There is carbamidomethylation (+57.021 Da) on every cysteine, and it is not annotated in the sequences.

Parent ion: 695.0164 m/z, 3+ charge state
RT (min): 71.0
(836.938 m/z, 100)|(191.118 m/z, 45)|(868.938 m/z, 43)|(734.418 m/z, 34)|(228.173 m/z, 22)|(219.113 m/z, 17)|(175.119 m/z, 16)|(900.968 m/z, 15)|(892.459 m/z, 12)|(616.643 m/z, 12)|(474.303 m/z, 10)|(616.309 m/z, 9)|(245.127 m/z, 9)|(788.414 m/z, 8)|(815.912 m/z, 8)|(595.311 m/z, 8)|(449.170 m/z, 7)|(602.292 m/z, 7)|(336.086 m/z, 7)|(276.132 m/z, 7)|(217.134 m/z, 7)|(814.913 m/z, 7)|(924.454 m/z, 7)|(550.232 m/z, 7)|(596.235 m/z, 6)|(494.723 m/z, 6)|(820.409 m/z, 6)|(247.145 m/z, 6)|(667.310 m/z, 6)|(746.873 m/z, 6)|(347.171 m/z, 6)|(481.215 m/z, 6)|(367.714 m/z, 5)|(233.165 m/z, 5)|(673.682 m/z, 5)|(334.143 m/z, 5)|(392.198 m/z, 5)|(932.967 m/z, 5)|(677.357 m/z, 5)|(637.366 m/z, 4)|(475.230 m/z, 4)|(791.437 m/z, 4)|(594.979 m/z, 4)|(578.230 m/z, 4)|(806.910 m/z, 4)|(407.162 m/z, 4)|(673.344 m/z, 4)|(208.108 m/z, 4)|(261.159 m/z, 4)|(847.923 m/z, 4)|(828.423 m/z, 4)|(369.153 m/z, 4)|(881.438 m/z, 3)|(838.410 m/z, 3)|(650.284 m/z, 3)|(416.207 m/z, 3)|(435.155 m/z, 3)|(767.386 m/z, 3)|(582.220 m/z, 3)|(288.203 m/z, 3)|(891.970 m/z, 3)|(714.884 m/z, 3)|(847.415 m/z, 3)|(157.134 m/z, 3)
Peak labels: 175.119 -> y(1), 191.118 -> a(2), 219.113 -> b(2), 288.203 -> y(2), 347.171 -> b(3), 367.714 -> y(6) 2+, 392.198 -> PFF internal, 474.303 -> y(4), 637.366 -> y(5), 673.344 -> y(11) 2+, 673.682 -> parent-CH4SO 3+, 734.418 -> y(6), 746.873 -> y(12) 2+, 788.414 -> y(13)-CH4SO 2+, 820.409 -> y(13) 2+, 836.938 -> y(14)-CH4SO 2+, 868.938 -> y(14) 2+, 900.968 -> y(15)-CH4SO 2+, 924.454 -> y(15)-NH3 2+, 932.967 -> y(15) 2+
Proposed sequence: AFQPFFVELTM(+15.99)PYSVIR + a sodium ion in place of a proton (+21.982 Da) (site open)
Certainty: 90%

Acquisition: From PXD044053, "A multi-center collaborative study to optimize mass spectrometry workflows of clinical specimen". Sample species: Homo sapiens. Digestion enzyme: trypsin. Fragmented using HCD.